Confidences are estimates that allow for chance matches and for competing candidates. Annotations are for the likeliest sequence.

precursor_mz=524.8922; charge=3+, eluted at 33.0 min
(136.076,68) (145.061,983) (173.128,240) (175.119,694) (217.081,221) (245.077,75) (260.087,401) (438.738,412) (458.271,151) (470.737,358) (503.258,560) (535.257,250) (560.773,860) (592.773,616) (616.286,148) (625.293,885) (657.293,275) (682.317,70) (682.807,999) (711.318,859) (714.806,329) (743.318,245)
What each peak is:
175.119  y1 +R
470.737  y7++
535.257  y8++ +E
592.773  y9++ +D
657.293  y10++ +E
714.806  y11++ +N[+0.9840]
743.318  y12++ +G
145.061  b2 +SG
260.087  b3 +N[+0.9840]
458.271  y4-CH4SO
438.738  y7-CH4SO++
503.258  y8-CH4SO++
560.773  y9-CH4SO++
625.293  y10-CH4SO++
682.807  y11-CH4SO++
711.318  y12-CH4SO++
217.081  int(N[+0.9840]E-CO)
245.077  int(N[+0.9840]E)
Top hit: SGN[+0.9840]EDEFRN[+0.9840]M[+15.9949]VTR [high, 99%]
Mods: deamidation on N3, deamidation on N9 and oxidation on M10
Formula: C62H97N19O27S
Theoretical neutral mass: 1571.6522 Da
Mass error: +1.6 ppm
Explained intensity: 95%
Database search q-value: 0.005
Order not fixed by the main ion series: F7-T12

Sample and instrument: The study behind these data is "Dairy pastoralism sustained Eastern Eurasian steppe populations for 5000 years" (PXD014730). The biological material was derived from Homo sapiens. Ancient dental calculus from individuals at archaeological sites in the Eastern Eurasian steppe was analysed by shotgun proteomics to detect dietary milk proteins. The aim was to date the onset of ruminant and horse dairying across about 5000 years. Sample details: material: dental calculus; extract: demineralized, SP3 protein extraction. The peptides result from digestion with trypsin. The instrument in this experiment was Q Exactive.